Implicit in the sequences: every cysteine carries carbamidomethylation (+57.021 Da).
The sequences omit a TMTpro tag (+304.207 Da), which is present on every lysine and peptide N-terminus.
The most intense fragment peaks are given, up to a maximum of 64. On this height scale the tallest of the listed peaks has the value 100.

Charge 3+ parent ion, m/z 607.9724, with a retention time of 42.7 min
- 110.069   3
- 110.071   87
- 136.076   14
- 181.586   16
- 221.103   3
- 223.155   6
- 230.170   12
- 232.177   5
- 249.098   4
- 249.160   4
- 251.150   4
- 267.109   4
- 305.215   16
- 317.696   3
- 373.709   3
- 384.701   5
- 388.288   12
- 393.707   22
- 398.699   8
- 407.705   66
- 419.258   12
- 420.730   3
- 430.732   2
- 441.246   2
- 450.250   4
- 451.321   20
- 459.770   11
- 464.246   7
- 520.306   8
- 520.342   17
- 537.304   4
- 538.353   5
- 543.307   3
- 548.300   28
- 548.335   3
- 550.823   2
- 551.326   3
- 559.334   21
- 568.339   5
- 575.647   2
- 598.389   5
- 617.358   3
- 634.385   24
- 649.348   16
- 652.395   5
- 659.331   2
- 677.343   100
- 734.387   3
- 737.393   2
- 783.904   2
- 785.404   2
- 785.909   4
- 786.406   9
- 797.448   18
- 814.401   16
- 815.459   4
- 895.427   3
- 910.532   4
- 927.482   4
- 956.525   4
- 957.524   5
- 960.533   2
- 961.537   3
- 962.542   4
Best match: NEEHLYNS[+79.9663]K
Est. probability: 0.99
Other possibilities: none
PTMs: phosphorylation on S8
Chemical formula: C64[13C]14H123N16[15N]4O27P
Monoisotopic mass: 1820.8955 Da
Intensity explained: 71%
Protein match: Basal complex transmembrane protein 1 (PF3D7_0611600, C6KSW1)
Species: Plasmodium falciparum
Observed mass: 1820.895 Da
Order not fixed by the main ion series: Y6-S8
Assignments: {"110.071": "imm H", "136.076": "imm Y", "223.155": "HL-CO internal", "249.098": "EH-H2O internal", "251.150": "HL internal", "267.109": "EH internal", "305.215": "whole tag", "317.696": "y3-H3PO4++", "398.699": "b4-H2O++", "407.705": "b4++", "419.258": "b1", "451.321": "y1", "464.246": "b5++", "520.306": "a2", "520.342": "y2-H3PO4", "548.300": "b2", "634.385": "y3-H3PO4", "649.348": "a3", "659.331": "b3-H2O", "677.343": "b3", "786.406": "a4", "797.448": "y4-H3PO4", "814.401": "b4", "895.427": "y4", "910.532": "y5-H3PO4", "927.482": "b5"}

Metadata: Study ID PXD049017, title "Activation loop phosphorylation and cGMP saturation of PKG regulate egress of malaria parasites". The sample originates from Plasmodium falciparum 3D7. Conditions of this sample: strain: 3D7; material: schizonts; treatment: compound 2 for 2 h then washout for 15 min; extract: phosphopeptides (SMOAC TiO2 and Fe-NTA), high pH reversed-phase fraction; tmt mix: PKG-GFP control, pkg T695A and pkg T695E lines (rapamycin treated), 3 biological x 2 technical replicates; fraction: 4. Proteolytic enzyme: trypsin. The instrument was Orbitrap Eclipse, and the fragmentation method was HCD.